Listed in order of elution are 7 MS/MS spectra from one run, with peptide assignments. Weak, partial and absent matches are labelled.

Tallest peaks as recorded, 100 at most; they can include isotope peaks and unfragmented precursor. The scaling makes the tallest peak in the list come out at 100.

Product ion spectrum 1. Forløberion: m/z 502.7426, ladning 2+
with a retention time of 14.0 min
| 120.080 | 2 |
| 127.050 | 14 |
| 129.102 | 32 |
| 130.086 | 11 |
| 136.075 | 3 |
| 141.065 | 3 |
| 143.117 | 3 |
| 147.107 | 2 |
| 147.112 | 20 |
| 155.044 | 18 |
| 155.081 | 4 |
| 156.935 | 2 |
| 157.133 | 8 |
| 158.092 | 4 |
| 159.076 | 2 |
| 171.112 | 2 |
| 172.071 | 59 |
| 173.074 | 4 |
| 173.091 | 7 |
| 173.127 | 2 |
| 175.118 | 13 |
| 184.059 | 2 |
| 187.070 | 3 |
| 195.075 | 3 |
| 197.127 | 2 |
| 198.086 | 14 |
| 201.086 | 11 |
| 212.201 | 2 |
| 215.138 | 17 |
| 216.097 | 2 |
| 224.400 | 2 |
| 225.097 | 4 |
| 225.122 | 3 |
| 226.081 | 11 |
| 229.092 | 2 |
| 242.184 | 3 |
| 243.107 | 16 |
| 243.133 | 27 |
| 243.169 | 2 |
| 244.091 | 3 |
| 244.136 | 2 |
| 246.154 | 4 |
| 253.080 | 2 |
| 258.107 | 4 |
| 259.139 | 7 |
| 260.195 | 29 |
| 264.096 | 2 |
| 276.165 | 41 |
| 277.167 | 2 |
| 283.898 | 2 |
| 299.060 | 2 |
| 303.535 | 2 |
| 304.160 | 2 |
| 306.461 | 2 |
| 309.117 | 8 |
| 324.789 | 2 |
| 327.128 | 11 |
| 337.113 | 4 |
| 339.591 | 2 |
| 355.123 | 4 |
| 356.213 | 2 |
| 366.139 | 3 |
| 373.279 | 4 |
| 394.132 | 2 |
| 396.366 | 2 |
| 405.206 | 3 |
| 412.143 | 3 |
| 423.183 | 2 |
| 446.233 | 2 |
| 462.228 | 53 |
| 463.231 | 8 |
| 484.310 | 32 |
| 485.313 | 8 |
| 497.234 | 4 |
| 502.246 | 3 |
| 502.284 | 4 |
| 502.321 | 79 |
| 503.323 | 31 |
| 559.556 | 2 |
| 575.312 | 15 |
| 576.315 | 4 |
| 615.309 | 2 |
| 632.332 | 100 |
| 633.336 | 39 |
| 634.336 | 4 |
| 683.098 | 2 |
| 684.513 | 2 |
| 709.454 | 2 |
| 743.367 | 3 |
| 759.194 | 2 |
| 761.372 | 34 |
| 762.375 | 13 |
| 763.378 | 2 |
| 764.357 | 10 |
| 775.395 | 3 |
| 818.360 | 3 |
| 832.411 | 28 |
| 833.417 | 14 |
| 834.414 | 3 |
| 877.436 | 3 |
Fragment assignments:
175.118	y1+ +R
276.165	y2+ +T
405.206	y3+ +E
462.228	y4+ +G
575.312	y5+ +L
632.332	y6+ +G
761.372	y7+ +E
832.411	y8+ +A
172.071	b2+ +GN
243.107	b3+ +A
158.092	y1-NH3+
259.139	y2-NH3+
615.309	y6-NH3+
743.367	y7-H2O+
155.044	b2-NH3+
225.097	b3-H2O+
226.081	b3-NH3+
355.123	b4-NH3+
412.143	b5-NH3+
143.117	GL-CO internal
159.076	EG-CO internal
171.112	GL internal
173.091	AE-CO internal
187.070	EG internal
201.086	AE internal
258.107	AEG internal
173.074	b2+ isotope
277.167	y2+ isotope
463.231	y4+ isotope
576.315	y5+ isotope
633.336	y6+ isotope
634.336	y6+ 2nd isotope
762.375	y7+ isotope
763.378	y7+ 2nd isotope
833.417	y8+ isotope
834.414	y8+ 2nd isotope
Best match: GNAEGLGETR picked at isotope +1
Reliability: 90%

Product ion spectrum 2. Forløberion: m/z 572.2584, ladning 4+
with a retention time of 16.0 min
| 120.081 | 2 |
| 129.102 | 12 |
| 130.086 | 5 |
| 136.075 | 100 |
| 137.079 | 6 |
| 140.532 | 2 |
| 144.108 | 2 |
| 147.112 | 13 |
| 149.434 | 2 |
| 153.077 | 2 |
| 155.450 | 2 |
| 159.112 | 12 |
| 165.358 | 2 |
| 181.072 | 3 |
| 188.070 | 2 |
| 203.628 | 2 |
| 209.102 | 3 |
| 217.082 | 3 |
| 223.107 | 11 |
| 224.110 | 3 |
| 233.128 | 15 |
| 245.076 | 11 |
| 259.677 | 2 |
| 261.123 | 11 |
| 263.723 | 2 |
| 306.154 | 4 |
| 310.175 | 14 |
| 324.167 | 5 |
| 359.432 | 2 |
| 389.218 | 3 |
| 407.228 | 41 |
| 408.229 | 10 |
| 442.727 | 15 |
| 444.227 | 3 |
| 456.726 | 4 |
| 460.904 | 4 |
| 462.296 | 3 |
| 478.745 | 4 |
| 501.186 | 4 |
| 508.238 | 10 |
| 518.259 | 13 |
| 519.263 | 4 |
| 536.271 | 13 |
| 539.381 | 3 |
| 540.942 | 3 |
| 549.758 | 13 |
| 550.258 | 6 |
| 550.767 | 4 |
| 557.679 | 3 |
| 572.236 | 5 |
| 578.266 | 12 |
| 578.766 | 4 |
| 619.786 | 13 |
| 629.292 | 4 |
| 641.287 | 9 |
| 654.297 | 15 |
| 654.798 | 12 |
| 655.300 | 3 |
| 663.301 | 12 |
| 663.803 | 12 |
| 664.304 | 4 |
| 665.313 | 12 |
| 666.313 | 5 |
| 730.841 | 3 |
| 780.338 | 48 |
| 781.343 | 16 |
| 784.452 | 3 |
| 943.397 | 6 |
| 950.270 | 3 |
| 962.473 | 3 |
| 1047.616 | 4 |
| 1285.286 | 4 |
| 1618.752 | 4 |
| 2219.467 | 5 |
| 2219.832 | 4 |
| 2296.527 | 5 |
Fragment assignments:
147.112	y1+ +K
310.175	y2+ +Y
407.228	y3+ +P
536.271	y4+ +E
665.313	y5+ +E
780.338	y6+ +D
943.397	y7+ +Y
324.167	b3+ +SVH
456.726	b8++
549.758	b10++ +AD
578.266	b11++ +G
129.102	y1-H2O+
130.086	y1-NH3+
389.218	y3-H2O+
518.259	y4-H2O+
306.154	b3-H2O+
619.786	b12-H2O++
663.301	b13-H2O++
159.112	a2+
209.102	HA internal
217.082	DE-CO internal
233.128	PY-CO internal
245.076	DE internal
261.123	PY internal
136.075	Y immonium
137.079	Y immonium isotope
408.229	y3+ isotope
519.263	y4-H2O+ isotope
550.258	b10++ isotope
578.766	b11++ isotope
663.803	b13-H2O++ isotope
664.304	b13-H2O++ 2nd isotope
666.313	y5+ isotope
781.343	y6+ isotope
Best match: SVHAVH[Carbamidomethyl]SHADGTSYDEEPYK
Reliability: 35%
Next best: SVHAVHSH[Carbamidomethyl]ADGTSYDEEPYK, probability 35%

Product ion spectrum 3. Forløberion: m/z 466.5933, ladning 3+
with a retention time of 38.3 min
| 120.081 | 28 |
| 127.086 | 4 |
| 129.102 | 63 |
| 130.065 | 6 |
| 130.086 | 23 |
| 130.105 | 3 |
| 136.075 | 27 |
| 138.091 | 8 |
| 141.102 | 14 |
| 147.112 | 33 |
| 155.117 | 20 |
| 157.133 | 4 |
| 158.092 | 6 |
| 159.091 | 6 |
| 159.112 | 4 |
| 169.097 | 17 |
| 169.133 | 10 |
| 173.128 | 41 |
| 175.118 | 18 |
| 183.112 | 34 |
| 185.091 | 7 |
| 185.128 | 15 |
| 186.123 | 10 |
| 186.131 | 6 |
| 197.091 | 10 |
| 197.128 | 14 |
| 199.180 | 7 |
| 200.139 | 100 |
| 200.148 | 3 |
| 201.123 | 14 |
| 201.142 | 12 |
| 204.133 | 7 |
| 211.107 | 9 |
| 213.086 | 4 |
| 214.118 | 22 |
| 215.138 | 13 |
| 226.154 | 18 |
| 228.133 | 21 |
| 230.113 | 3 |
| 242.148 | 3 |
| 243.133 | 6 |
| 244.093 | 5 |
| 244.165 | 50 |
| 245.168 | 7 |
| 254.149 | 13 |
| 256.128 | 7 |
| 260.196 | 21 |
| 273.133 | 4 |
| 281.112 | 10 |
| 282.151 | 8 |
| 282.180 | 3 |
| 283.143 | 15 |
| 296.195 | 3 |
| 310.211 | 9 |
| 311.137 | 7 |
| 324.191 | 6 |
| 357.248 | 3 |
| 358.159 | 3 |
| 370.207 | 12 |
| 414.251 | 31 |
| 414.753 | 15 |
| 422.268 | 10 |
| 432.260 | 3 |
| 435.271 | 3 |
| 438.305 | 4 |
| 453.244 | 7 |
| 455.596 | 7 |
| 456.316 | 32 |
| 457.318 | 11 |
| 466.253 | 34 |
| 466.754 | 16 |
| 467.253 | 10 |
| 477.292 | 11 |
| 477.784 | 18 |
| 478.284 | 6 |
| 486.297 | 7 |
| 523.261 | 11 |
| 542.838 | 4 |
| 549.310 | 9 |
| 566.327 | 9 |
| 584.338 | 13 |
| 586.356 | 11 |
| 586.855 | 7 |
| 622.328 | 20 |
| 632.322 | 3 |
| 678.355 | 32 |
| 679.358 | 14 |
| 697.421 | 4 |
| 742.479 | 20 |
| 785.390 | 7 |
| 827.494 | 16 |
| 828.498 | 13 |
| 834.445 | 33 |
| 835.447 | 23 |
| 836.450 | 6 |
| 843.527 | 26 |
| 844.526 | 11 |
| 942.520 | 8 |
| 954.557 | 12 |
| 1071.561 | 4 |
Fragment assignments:
147.112	y1+ +K
244.165	y2+ +P
357.248	y3+ +I
827.494	y7+
414.251	y7++
942.520	y8+ +D
1071.561	y9+ +E
214.118	b2+ +VN
129.102	y1-H2O+
130.086	y1-NH3+
226.154	y2-H2O+
197.091	b2-NH3+
186.123	a2+
130.105	y1-H2O+ isotope
245.168	y2+ isotope
414.753	y7++ isotope
828.498	y7+ isotope
Best match: VNLEDPSK[Carbamidomethyl]TIPK
Reliability: 75%

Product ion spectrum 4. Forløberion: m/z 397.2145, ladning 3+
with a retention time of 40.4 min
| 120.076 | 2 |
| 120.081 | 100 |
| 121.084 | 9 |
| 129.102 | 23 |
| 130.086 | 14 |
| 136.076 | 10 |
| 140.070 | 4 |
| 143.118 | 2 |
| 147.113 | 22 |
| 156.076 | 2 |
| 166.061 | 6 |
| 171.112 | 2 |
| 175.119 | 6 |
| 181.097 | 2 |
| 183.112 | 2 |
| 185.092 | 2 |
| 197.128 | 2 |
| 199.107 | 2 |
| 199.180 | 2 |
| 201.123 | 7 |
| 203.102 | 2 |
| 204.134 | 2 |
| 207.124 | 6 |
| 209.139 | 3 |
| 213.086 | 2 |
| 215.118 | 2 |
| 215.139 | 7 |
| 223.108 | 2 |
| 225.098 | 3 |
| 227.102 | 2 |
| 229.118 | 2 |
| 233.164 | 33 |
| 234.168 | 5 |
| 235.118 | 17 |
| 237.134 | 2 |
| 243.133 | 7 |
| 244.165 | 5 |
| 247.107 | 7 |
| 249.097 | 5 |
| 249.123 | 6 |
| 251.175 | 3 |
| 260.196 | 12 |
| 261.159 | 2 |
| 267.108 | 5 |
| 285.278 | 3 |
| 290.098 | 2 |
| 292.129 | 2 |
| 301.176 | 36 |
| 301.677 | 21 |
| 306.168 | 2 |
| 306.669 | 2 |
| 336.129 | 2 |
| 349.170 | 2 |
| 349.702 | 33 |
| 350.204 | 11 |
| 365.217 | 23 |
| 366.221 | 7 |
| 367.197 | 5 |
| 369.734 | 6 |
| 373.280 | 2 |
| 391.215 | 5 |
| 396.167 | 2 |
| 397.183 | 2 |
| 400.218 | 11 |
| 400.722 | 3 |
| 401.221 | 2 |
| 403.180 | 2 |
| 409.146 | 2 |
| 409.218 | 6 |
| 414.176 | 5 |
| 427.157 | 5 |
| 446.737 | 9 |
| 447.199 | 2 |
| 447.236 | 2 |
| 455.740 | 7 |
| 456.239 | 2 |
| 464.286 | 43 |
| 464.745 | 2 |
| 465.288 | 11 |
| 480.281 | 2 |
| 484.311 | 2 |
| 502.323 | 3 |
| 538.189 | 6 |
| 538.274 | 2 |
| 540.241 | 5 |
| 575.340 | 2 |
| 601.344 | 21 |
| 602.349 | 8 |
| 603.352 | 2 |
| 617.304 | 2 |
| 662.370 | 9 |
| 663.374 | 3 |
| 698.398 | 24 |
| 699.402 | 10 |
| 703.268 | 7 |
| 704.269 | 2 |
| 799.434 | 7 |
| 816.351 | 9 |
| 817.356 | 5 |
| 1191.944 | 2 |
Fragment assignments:
147.113	y1+ +K
260.196	y2+ +I
373.280	y3+ +I
575.340	y5+ +SD
662.370	y6+ +S
799.434	y7+ +H
400.218	y7++
538.274	y9++ +FE
261.159	b2+ +LF
816.351	b7+
129.102	y1-H2O+
130.086	y1-NH3+
391.215	y7-H2O++
233.164	a2+
290.098	SSD internal
396.167	FEH-H2O internal
403.180	SSDI internal
414.176	FEH internal
427.157	HSSD internal
120.081	F immonium
121.084	F immonium isotope
234.168	a2+ isotope
400.722	y7++ isotope
401.221	y7++ 2nd isotope
663.374	y6+ isotope
817.356	b7+ isotope
Best match: LFEHSSDIIK picked at isotope +1
Reliability: 99%

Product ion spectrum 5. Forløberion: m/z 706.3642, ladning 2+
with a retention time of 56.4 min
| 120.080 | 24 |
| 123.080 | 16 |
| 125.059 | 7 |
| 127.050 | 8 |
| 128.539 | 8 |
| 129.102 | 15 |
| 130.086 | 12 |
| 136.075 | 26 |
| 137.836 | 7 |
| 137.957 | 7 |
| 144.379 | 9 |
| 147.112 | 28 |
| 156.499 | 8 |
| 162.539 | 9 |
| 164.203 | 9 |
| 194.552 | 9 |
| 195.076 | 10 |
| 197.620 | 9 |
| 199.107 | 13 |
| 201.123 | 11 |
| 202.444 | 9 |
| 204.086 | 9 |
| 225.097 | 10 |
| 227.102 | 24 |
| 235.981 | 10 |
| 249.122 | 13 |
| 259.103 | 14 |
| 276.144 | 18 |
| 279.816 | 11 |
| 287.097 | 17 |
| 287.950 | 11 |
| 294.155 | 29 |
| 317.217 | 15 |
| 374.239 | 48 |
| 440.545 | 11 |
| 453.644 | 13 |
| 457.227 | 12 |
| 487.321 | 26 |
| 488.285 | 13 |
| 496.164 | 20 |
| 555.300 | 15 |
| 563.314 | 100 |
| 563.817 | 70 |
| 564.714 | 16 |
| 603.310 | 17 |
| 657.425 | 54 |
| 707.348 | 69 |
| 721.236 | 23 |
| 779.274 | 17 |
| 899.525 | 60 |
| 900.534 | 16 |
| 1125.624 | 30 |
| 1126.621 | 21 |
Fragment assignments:
147.112	y1+ +K
317.217	y3+ +GI
374.239	y4+ +G
487.321	y5+ +I
657.425	y7+ +GI
899.525	y9+ +NQ
1125.624	y11+ +PE
563.314	y11++
287.097	b3+ +N[Deamidated]GN
129.102	y1-H2O+
130.086	y1-NH3+
496.164	b5-NH3+
259.103	a3+
199.107	PE-CO internal
227.102	PE internal
563.817	y11++ isotope
900.534	y9+ isotope
1126.621	y11+ isotope
Best match: N[Deamidated]GNPENQGIIGGIK
Reliability: 80%
Next best: NGN[Deamidated]PENQGIIGGIK, probability 10%

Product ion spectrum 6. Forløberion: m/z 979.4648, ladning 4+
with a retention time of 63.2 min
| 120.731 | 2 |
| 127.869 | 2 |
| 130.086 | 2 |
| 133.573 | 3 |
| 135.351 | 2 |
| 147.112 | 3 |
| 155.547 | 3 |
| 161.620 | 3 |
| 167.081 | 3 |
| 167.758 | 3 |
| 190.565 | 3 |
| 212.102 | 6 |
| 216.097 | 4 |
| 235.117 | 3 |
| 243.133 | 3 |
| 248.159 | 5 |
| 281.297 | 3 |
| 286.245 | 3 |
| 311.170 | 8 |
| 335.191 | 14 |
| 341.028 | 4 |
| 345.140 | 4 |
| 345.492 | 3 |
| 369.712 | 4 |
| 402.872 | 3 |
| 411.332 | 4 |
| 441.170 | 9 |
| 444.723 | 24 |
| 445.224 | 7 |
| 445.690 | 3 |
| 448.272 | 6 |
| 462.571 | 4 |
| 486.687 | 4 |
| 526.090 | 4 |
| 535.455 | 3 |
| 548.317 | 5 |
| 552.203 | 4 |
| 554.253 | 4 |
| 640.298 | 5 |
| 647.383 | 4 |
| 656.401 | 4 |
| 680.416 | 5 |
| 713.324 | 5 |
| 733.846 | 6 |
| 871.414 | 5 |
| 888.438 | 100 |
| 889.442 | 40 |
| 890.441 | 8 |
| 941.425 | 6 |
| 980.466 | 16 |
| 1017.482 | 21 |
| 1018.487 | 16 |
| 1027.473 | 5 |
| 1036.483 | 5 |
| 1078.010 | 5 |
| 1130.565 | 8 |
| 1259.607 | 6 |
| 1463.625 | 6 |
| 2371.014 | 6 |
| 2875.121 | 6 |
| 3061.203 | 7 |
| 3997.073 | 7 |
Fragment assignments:
147.112	y1+ +K
248.159	y2+ +T
335.191	y3+ +S
448.272	y4+ +I
888.438	y8+
444.723	y8++
1017.482	y9+ +E
1130.565	y10+ +L
1259.607	y11+ +E
1036.483	y19++
647.383	b6+
1027.473	b20++
130.086	y1-NH3+
871.414	y8-NH3+
212.102	PN internal
216.097	NT internal
235.117	PH internal
243.133	EL internal
311.170	PNV internal
345.140	SQE internal
441.170	PNND internal
548.317	PHLLS internal
554.253	PNNDI internal
445.224	y8++ isotope
889.442	y8+ isotope
890.441	y8+ 2nd isotope
1018.487	y9+ isotope
Best match: VSPHLLSSTSSNGNTISC[Carbamidomethyl]PNVATN[Deamidated]SQELEPNNDISTK picked at isotope +1
Reliability: 50%
Next best: VSPHLLSSTSSNGNTISC[Carbamidomethyl]PN[Deamidated]VATNSQELEPNNDISTK picked at isotope +1, probability 20%; VSPHLLSSTSSNGNTISC[Carbamidomethyl]PNVATNSQ[Deamidated]ELEPNNDISTK picked at isotope +1, probability 10%; VSPHLLSSTSSN[Deamidated]GNTISC[Carbamidomethyl]PNVATNSQELEPNNDISTK picked at isotope +1, probability 5%

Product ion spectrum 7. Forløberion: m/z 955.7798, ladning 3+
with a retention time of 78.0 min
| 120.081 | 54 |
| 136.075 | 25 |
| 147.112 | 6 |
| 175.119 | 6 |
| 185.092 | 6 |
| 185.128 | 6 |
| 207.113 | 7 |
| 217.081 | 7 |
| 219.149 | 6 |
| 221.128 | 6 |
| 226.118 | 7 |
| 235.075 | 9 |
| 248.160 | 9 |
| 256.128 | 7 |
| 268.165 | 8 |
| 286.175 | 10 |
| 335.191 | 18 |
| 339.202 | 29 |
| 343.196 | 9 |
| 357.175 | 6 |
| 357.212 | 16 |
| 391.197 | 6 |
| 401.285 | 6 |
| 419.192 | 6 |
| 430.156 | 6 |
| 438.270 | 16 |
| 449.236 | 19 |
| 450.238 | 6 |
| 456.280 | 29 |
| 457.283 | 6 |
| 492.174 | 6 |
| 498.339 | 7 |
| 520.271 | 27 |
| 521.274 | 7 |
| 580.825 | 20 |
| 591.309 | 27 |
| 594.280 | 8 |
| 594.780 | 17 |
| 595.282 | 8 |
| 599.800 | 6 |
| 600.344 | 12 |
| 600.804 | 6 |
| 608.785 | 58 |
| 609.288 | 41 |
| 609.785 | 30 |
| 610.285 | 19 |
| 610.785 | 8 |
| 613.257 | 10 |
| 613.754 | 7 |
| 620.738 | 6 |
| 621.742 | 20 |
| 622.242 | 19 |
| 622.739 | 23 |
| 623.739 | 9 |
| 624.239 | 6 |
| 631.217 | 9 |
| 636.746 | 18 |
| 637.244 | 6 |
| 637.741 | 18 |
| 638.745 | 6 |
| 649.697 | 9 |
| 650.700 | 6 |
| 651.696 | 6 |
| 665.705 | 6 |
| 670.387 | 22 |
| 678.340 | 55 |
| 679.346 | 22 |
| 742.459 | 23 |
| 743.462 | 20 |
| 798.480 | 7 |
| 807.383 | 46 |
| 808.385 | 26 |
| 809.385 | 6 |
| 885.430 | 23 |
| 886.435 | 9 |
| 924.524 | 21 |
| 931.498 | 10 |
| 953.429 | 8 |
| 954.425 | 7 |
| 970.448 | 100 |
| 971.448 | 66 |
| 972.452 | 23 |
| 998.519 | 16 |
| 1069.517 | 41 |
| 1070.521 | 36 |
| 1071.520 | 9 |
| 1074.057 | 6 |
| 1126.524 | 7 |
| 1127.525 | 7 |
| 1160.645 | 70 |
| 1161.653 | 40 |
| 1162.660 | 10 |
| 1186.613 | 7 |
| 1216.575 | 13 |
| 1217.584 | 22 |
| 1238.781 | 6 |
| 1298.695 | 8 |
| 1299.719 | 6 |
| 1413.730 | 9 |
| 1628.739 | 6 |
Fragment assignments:
147.112	y1+ +K
248.160	y2+ +T
335.191	y3+ +S
449.236	y4+ +N
520.271	y5+ +A
591.309	y6+ +A
678.340	y7+ +S
807.383	y8+ +E
970.448	y9+ +Y
1069.517	y10+ +V
1216.575	y11+ +F
185.128	b2+ +LA
286.175	b3+ +T
357.212	b4+ +A
456.280	b5+ +V
885.430	b9+
998.519	b10+ +I
953.429	y9-NH3+
268.165	b3-H2O+
339.202	b4-H2O+
438.270	b5-H2O+
1628.739	b16-H2O+
217.081	SE internal
343.196	ATAV internal
357.175	NEI internal
430.156	GENE internal
120.081	F immonium
136.075	Y immonium
450.238	y4+ isotope
457.283	b5+ isotope
521.274	y5+ isotope
679.346	y7+ isotope
808.385	y8+ isotope
809.385	y8+ 2nd isotope
886.435	b9+ isotope
954.425	y9-NH3+ isotope
971.448	y9+ isotope
972.452	y9+ 2nd isotope
1070.521	y10+ isotope
1071.520	y10+ 2nd isotope
1217.584	y11+ isotope
Best match: LATAVGENEISDSEETFVYESAANSTK picked at isotope +3
Reliability: 99%

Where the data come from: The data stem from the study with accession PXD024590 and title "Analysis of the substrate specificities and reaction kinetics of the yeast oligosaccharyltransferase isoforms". The sample derives from Saccharomyces cerevisiae. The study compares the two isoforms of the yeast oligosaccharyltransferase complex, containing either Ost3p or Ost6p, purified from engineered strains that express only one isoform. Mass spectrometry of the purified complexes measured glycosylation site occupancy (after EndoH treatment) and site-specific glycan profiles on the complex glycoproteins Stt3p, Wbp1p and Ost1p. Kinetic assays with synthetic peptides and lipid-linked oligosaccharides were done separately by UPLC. The sample: strain: BY4742 derivative; material: purified oligosaccharyltransferase complex; genotype: OST3 complex only (ost6 deletion, OST3 overexpression, OST4-1D4 tag); extract: tryptic peptides, EndoH deglycosylated. For digestion, trypsin was used. Peptides were fragmented with HCD and the spectra were recorded on Q Exactive.